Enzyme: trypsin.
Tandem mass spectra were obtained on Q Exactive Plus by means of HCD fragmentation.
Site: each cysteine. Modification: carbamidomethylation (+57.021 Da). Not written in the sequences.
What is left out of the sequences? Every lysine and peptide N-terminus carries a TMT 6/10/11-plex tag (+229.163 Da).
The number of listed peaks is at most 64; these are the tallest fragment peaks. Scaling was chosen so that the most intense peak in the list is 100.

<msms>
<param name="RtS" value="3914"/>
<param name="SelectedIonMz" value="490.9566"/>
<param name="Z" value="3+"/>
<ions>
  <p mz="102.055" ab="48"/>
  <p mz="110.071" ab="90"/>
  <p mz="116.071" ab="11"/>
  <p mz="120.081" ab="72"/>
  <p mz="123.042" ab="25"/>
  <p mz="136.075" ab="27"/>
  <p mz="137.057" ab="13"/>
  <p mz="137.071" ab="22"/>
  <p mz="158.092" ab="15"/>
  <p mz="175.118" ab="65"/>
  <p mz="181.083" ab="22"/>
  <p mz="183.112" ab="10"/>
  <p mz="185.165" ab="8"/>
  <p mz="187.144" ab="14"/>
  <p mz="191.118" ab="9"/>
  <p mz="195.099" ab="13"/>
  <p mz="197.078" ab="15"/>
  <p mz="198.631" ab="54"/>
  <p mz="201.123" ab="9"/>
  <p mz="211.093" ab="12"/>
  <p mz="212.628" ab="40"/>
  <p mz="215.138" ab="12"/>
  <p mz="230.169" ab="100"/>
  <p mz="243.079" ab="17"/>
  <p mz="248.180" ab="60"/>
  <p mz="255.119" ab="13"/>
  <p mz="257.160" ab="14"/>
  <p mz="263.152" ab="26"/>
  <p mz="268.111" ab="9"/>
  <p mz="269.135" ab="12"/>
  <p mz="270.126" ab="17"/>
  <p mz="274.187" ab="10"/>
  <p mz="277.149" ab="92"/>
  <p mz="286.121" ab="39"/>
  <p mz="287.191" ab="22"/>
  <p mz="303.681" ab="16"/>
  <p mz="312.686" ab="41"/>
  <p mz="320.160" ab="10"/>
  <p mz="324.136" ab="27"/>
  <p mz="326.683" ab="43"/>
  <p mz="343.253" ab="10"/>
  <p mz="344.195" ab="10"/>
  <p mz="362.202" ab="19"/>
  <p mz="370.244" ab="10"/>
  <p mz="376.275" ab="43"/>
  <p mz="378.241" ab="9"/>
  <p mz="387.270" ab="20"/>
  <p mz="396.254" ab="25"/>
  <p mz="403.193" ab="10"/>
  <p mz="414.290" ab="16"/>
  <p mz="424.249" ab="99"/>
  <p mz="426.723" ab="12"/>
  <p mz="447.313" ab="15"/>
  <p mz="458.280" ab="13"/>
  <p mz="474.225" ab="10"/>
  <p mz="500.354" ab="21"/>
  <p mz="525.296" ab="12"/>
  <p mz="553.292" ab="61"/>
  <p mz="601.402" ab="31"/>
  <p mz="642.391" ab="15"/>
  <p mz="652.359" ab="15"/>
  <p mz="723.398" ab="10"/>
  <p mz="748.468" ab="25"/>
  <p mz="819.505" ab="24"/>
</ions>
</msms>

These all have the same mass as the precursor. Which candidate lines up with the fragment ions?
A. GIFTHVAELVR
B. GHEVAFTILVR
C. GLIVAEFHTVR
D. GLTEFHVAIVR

Select B (GHEVAFTILVR).

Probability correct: 99%
Marked peaks:
m/z 230.169: intact tag
m/z 424.249: b2
m/z 277.149: b3++
m/z 110.071: imm H
m/z 120.081: imm F
m/z 175.118: y1
m/z 553.292: b3
m/z 102.055: imm E
m/z 326.683: b4++
m/z 212.628: b2++
m/z 601.402: y5
m/z 748.468: y6
m/z 396.254: a2
m/z 819.505: y7
m/z 287.191: b1
m/z 500.354: y4
m/z 387.270: y3
m/z 362.202: b5++
m/z 158.092: y1-NH3
m/z 652.359: b4
m/z 187.144: int. TI-CO
m/z 257.160: y2-NH3
m/z 215.138: int. TI
m/z 525.296: a3
m/z 370.244: y3-NH3
m/z 274.187: y2
m/z 723.398: b5
m/z 320.160: int. AFT